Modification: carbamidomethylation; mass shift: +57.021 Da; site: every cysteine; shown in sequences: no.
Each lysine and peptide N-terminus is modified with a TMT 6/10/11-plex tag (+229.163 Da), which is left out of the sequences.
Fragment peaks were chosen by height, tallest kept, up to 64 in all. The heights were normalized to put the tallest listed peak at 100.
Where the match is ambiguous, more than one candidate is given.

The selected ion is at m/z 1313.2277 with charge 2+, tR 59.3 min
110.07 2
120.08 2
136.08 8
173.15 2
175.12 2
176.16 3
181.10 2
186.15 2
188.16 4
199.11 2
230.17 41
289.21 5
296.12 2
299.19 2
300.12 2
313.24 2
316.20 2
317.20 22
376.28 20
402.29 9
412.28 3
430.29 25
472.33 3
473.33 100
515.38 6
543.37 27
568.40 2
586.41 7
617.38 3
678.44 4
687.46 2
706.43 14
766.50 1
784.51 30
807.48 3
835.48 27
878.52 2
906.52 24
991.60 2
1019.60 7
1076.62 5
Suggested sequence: SLLYEAIGYSETAVDPTLPK, probability 99%
Modifications: only the fixed ones; Precursor error: +2.0 ppm; Explained intensity: 92%; Backbone bonds with an ion: 13 of 19; Protein match: Intermembrane lipid transfer protein VPS13A (Vps13a, Q5H8C4); Species: Mus musculus; Observed mass: 2624.441 Da; Order taken from the database: Y9-D15
Fragment assignments: {"Imm-Y": 136.08, "int PT-H2O": 181.10, "int PT": 199.11, "intact tag": 230.17, "a1": 289.21, "b1": 317.20, "y1": 376.28, "a2": 402.29, "b2-H2O": 412.28, "b2": 430.29, "y2": 473.33, "a3": 515.38, "b3": 543.37, "y3-H2O": 568.40, "y3": 586.41, "a4": 678.44, "y4": 687.46, "b4": 706.43, "y5-H2O": 766.50, "y5": 784.51, "a5": 807.48, "b5": 835.48, "a6": 878.52, "b6": 906.52, "a7": 991.60, "b7": 1019.60, "b8": 1076.62}

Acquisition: Sample origin: Mus musculus. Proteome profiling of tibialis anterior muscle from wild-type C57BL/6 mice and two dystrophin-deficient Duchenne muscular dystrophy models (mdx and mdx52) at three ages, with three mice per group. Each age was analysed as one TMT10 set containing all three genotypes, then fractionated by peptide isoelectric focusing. The sample: strain: C57BL/6 background; material: tibialis anterior muscle; health: mixed: healthy and Duchenne muscular dystrophy models; multiplexed genotypes: wild type, mdx, mdx52 (3 mice each); fraction: IEF fraction 22. Protein cleavage by trypsin. Instrument: Q Exactive (fragmentation by HCD).